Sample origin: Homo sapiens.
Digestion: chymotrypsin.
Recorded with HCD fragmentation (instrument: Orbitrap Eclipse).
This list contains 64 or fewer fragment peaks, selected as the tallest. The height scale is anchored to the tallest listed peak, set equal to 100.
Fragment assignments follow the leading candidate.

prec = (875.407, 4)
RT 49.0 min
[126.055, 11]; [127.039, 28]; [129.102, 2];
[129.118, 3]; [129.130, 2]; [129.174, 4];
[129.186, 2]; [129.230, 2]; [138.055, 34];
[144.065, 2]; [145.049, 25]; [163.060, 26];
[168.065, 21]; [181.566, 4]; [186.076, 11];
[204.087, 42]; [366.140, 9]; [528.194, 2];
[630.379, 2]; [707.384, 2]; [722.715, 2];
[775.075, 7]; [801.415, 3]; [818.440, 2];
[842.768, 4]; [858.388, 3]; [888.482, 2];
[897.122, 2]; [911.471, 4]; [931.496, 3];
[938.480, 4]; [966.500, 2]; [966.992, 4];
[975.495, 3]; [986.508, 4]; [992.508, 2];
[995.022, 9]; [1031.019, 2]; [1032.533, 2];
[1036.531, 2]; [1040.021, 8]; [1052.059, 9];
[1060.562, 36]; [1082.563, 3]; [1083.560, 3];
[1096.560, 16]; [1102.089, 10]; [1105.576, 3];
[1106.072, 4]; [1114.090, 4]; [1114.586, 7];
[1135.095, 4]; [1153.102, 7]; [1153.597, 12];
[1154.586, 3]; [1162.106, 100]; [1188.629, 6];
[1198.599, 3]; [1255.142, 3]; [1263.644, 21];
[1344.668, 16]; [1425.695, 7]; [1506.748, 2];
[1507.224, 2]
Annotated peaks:
630.38  y5
931.50  b8
1188.63  b10
938.48  b16++
995.02  b17++
801.42  b14-NH3++
986.51  b17-NH3++
129.10  a2
138.06  HexNAc fragment oxonium
144.07  HexNAc fragment oxonium
168.07  HexNAc-2H2O oxonium
186.08  HexNAc-H2O oxonium
204.09  HexNAc oxonium
366.14  HexHexNAc oxonium
528.19  Hex2HexNAc oxonium
707.38  Y0+++
775.08  Y1+++
842.77  Y2+++
1162.11  Y1++
1263.64  Y2++
1344.67  Y3++
1425.70  Y4++
Peptide: VGYLDRNLEKN(HexNAc2Hex6)STKQEIL
Reliability: probable
PTMs: an N-glycan of composition HexNAc2Hex6 on N11
Formula: C144H240N28O71
Explained intensity: 53%
Taxon: Homo sapiens